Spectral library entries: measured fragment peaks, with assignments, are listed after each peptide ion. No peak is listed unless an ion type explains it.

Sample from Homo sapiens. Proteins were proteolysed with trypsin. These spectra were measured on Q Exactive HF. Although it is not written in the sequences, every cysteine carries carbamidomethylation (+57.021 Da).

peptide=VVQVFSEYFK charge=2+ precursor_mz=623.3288
120.081 100 immonium F
129.102 46 y(1)-H2O
130.086 22 y(1)-NH3
136.076 38 immonium Y
147.113 41 y(1)
171.149 49 a(2)
199.143 13 b(2)
294.183 9 y(2)
327.201 11 b(3)
457.243 11 y(3)
673.315 11 y(5)
820.382 19 y(6)
919.461 13 y(7)
1030.473 8 y(8)-NH3
1047.514 9 y(8)
Conf.: very high

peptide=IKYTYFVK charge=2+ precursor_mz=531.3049
120.081 12 immonium F
129.102 100 y(1)-H2O
130.086 12 y(1)-NH3
136.076 50 immonium Y
147.113 18 y(1)
246.181 5 y(2)
474.766 6 y(7)++
556.319 16 y(4)
657.367 28 y(5)
820.428 58 y(6)
Conf.: very high

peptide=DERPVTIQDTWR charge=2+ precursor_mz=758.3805
158.092 7 y(1)-NH3
159.091 12 immonium W
175.119 46 y(1)
217.081 8 a(2)
401.179 19 b(3)
462.247 34 y(3)
627.830 5 y(10)-NH3++
636.349 15 y(10)++
700.868 100 y(11)++
919.464 12 y(7)
939.487 10 b(8)
1054.523 30 b(9)
1115.585 41 y(9)
1155.558 6 b(10)
Conf.: very high